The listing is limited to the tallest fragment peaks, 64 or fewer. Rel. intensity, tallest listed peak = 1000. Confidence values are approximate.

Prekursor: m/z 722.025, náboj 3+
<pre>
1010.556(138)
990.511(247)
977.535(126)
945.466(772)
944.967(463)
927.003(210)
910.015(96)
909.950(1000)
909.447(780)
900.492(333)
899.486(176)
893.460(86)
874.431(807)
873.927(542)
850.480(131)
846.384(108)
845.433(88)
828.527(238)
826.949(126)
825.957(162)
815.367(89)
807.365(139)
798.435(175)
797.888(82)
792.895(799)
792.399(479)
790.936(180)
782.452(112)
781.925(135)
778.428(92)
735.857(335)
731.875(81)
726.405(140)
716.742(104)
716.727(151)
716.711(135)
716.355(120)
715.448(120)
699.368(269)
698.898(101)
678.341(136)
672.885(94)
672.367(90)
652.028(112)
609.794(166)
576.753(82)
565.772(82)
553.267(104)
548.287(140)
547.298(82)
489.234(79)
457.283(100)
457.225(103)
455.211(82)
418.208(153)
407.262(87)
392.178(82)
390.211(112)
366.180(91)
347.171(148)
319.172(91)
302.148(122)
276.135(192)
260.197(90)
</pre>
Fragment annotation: 260.20 -> y2; 407.26 -> y3; 778.43 -> y6; 893.46 -> y7; 990.51 -> y8; 678.34 -> y11 2+; 735.86 -> y12 2+; 792.40 -> y13 2+; 873.93 -> y14 2+; 909.45 -> y15 2+; 944.97 -> y16 2+; 276.14 -> b3; 347.17 -> b4; 418.21 -> b5; 390.21 -> a5; 716.36 -> precursor-NH3 3+; 392.18 -> internal YLD; 455.21 -> internal PDIE; 457.23 -> internal LDID; 792.90 -> y13 2+ isotope; 874.43 -> y14 2+ isotope; 909.95 -> y15 2+ isotope; 945.47 -> y16 2+ isotope
Leading candidate: GAFAAYLDIDHPDIEEFLK
Confidence in the match: very strong, 99%
Matched intensity: 59%; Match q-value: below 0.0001

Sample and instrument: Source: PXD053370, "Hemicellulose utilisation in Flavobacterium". Sample: Flavobacterium sp. F52. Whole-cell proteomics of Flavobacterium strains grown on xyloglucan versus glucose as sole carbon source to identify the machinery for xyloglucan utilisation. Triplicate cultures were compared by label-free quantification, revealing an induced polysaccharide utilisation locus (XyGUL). Conditions of this sample: strain: DSM2064 (UW101); material: whole cells; medium: minimal A medium with glucose. Protease used: trypsin. For these measurements the instrument was Orbitrap Fusion.